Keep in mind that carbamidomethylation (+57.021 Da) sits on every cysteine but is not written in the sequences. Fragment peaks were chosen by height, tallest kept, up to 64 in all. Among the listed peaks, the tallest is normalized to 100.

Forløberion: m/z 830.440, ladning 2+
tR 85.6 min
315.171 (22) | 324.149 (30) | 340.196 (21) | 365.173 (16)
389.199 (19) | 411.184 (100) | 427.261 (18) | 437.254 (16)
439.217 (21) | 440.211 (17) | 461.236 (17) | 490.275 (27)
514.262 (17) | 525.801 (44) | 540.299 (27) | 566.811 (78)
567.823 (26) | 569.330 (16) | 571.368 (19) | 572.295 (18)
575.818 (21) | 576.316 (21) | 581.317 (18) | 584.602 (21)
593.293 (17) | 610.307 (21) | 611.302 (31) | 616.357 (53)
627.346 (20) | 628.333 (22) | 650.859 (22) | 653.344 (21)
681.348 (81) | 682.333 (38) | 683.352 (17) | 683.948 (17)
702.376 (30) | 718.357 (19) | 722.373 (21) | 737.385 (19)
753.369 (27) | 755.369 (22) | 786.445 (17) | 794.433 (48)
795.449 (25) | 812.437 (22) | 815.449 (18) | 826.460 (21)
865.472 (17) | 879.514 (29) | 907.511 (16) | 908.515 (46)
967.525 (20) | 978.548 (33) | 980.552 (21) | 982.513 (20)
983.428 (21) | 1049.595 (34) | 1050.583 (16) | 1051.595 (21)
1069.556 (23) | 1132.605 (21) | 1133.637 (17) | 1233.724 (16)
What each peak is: 324.149: y3, 389.199: int(TVST), 411.184: y4, 440.211: int(PAAAE), 593.293: y6-H2O, 611.302: y6, 681.348: b8, 682.333: y7, 753.369: y8, 794.433: b9, 879.514: a10, 907.511: b10, 978.548: b11, 1049.595: b12, 1132.605: b13-H2O
Potential peptides:
1. LAGPAAAELLAATVSTGF - 0.90
Modified residues: none | Share of listed intensity explained: 32% | Cleavages seen: 7 of 17 | Precursor neutral mass: 1658.865 Da | Peptide ends: one end was not made by the enzyme

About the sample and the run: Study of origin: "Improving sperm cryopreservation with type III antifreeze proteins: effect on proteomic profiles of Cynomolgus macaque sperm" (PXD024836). The sample: organism: Macaca fascicularis; material: sperm. Proteolytic enzyme: trypsin. Acquisition instrument: timsTOF Pro.